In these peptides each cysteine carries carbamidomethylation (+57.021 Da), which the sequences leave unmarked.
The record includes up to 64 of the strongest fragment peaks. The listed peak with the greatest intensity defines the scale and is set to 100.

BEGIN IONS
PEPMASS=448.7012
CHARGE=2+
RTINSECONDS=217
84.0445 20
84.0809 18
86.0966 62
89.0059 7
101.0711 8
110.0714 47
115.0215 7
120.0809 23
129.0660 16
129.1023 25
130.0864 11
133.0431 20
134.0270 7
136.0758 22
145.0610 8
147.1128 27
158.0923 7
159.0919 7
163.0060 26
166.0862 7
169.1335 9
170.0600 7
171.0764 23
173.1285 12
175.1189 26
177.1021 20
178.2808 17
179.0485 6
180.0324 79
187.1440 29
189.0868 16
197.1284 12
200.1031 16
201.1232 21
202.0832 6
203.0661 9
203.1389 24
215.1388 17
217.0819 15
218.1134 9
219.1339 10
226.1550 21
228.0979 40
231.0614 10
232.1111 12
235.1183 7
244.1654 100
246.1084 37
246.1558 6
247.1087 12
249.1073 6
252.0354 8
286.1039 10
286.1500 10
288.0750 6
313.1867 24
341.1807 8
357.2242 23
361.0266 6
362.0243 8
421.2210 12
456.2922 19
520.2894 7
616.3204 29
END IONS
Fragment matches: 175.1189 -> y1+ +R, 421.2210 -> y3+ +VM[+15.9949], 520.2894 -> y4+ +V, 217.0819 -> b2+ +TD, 158.0923 -> y1-NH3+, 357.2242 -> y3-CH4SO+, 456.2922 -> y4-CH4SO+, 616.3204 -> y5-CH4SO+, 189.0868 -> a2+, 133.0431 -> imm. C(cam)
Candidates:
1. TDCVVM[+15.9949]R [0.65]
Observed mass: 895.388 Da

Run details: Derived from Homo sapiens. Conditions of this sample: material: conditioned medium; strain: follower subpopulation. The proteins had been digested by trypsin. These are HCD spectra acquired on Thermo Orbitrap Fusion Lumos Tribrid.